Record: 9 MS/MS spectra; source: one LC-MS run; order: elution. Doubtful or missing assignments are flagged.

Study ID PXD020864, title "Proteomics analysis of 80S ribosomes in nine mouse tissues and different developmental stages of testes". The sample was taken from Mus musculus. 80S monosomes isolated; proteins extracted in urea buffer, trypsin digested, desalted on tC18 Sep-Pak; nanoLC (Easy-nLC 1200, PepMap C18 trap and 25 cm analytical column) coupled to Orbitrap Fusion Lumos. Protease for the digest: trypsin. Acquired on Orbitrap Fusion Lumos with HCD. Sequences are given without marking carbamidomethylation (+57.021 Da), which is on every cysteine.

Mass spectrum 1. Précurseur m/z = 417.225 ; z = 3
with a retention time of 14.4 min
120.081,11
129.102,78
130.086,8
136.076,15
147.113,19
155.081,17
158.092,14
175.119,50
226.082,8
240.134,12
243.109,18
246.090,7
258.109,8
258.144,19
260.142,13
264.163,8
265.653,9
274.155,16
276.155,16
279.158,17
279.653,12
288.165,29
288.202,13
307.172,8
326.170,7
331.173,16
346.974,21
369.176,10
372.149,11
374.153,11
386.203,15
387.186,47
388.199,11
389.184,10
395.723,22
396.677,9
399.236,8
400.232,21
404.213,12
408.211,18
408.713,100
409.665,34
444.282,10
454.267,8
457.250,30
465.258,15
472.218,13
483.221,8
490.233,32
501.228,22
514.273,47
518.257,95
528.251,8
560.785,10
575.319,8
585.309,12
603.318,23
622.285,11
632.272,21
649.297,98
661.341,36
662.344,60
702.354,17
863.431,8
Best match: not identified

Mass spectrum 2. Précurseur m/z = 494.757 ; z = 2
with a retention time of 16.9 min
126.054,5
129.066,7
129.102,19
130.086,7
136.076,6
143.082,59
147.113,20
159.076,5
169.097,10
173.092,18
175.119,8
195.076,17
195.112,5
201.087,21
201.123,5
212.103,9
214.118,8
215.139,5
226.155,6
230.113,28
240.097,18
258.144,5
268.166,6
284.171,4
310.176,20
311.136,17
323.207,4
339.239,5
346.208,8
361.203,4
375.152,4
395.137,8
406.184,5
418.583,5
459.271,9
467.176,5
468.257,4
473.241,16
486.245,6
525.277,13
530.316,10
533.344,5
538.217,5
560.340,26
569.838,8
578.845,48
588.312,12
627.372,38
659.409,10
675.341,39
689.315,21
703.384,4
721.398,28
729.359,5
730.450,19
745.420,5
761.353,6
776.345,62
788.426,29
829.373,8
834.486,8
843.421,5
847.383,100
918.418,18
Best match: AELSEGQVR
Est. probability: 85%
Other candidates: none
Elemental formula: C40H69N13O16
Cleavages seen: 5 of 8
Marked peaks: [(173.09, "a2"), (175.12, "y1"), (201.09, "b2"), (459.27, "y4"), (486.25, "prec-NH3^2"), (588.31, "y5"), (675.34, "y6"), (788.43, "y7")]
Probably co-isolated: AAASTDYYK, charge 2, m/z 495.23; its peaks: b2 143.08, y1 147.11, b3 214.12, y2 310.18, y3 473.24, y5 689.32, y6 776.35, y7 847.38, y8 918.42

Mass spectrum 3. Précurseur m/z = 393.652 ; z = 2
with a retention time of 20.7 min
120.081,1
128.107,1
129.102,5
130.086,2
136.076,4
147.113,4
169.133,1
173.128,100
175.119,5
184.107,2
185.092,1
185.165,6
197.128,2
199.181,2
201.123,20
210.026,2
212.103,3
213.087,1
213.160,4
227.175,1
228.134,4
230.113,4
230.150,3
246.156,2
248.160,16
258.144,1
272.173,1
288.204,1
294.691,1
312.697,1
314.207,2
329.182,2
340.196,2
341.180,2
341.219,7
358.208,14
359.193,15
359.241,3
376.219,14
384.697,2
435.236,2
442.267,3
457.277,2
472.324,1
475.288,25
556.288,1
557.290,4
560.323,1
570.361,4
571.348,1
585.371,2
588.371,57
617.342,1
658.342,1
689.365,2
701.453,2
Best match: no reliable match

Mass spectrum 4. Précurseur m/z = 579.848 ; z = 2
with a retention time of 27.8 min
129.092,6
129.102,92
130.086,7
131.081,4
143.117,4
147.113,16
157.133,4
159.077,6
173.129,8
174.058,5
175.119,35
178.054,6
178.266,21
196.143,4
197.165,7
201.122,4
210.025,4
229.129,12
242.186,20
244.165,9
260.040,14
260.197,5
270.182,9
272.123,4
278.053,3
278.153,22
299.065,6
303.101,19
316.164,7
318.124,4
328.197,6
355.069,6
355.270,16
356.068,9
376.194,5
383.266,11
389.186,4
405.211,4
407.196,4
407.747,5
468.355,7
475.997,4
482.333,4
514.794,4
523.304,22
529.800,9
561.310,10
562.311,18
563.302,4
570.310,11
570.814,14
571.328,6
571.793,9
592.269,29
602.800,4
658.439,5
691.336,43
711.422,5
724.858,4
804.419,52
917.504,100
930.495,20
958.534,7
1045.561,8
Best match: IKLLVSENSR
Est. probability: 90%
Other candidates: none
Elemental formula: C50H91N15O16
Cleavages seen: 7 of 9
Marked peaks: [(175.12, "y1"), (242.19, "b2"), (355.27, "b3"), (376.19, "y3"), (468.36, "b4"), (514.79, "y9-NH3^2"), (523.30, "y9^2"), (571.33, "prec-NH3^2"), (592.27, "y5"), (691.34, "y6"), (804.42, "y7"), (917.50, "y8")]

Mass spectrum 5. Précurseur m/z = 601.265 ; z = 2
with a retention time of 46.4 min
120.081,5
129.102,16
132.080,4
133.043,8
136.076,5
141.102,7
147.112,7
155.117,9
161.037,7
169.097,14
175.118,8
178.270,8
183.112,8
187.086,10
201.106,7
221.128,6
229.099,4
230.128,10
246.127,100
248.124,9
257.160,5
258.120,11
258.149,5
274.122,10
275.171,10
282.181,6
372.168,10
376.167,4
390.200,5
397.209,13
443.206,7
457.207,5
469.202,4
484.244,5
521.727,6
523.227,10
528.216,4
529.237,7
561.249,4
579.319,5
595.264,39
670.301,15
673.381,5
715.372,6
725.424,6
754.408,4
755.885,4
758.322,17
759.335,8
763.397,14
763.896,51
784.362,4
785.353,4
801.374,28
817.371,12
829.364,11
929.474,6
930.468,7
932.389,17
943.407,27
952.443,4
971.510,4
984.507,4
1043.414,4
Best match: not identified
Some peaks fit a peptide that may have been co-isolated: AWNAYPYCR, charge 2, m/z 600.77; its peaks: y1 175.12, b3 372.17, b4 443.21, y4 595.26, y6 829.36, y7 943.41

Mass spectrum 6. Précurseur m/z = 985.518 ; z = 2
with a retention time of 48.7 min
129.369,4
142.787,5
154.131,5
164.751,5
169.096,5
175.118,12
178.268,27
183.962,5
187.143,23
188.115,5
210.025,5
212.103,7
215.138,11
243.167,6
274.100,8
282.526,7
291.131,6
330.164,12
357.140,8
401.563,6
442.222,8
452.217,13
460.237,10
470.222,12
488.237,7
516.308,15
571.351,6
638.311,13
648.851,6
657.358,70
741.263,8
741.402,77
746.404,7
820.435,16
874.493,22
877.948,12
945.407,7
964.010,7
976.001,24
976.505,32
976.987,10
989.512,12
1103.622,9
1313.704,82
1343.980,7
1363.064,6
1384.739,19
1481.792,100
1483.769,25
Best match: no confident match

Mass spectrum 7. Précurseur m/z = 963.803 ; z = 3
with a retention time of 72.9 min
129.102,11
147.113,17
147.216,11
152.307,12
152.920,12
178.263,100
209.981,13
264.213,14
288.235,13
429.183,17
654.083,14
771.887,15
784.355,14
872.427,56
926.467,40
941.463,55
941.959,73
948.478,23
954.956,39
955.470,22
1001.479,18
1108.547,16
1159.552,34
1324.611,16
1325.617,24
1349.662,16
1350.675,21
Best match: not identified

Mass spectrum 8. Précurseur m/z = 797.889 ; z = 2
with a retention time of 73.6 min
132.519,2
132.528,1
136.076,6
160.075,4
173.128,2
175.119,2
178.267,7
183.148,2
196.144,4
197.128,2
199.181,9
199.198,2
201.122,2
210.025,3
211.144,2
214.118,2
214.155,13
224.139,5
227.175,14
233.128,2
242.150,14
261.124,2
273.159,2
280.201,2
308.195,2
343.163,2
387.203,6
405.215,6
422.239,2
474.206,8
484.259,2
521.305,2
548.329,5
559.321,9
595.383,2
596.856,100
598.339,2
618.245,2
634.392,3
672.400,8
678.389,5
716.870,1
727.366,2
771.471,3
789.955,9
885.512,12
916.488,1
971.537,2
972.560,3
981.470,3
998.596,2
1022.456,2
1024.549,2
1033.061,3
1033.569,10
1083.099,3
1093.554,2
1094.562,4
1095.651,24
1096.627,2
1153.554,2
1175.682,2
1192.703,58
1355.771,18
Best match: no reliable match

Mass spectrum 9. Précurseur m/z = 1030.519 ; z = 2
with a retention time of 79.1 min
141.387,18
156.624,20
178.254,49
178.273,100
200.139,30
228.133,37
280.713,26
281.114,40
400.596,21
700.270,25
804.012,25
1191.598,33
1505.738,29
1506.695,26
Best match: QVVVEGQEPANFWMALGGK
Est. probability: 60%
Other candidates: none
Marked peaks: [(200.14, "a2"), (228.13, "b2"), (1191.60, "y11"), (1505.74, "y14")]